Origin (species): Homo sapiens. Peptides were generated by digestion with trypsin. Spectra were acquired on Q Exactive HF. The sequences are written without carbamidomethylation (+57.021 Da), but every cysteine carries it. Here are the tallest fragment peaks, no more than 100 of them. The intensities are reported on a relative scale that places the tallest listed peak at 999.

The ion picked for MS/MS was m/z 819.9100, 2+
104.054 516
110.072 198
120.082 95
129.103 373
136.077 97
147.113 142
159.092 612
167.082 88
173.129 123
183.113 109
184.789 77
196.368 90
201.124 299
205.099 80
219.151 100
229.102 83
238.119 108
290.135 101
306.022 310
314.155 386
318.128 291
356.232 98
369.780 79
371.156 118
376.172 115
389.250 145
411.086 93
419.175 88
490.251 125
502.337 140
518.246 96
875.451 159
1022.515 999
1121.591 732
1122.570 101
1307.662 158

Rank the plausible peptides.
- VTMWVFEEDIGGKK | 99%

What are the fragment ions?
mz,ion
147.113,y1
389.250,y4
502.337,y5
875.451,y8
1022.515,y9
1121.591,y10
1307.662,y11
201.124,b2
518.246,b4
129.103,y1-18
183.113,b2-18
314.155,b3-18
173.129,a2
490.251,a4
290.135,internal-MW-28
318.128,internal-MW
356.232,internal-IGGK
419.175,internal-TMW
104.054,imm M
120.082,imm F
159.092,imm W

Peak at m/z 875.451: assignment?
m/z 875.451 corresponds to y8, i.e. the last 8 residues (EEDIGGKK), charge 1+.

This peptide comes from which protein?
Glycerol-3-phosphate dehydrogenase [NAD(+)], cytoplasmic (GPD1, P21695), residues 36 to 49.

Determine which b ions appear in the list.
b2 and b4.

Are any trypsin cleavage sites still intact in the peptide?
The count is 1, after K13.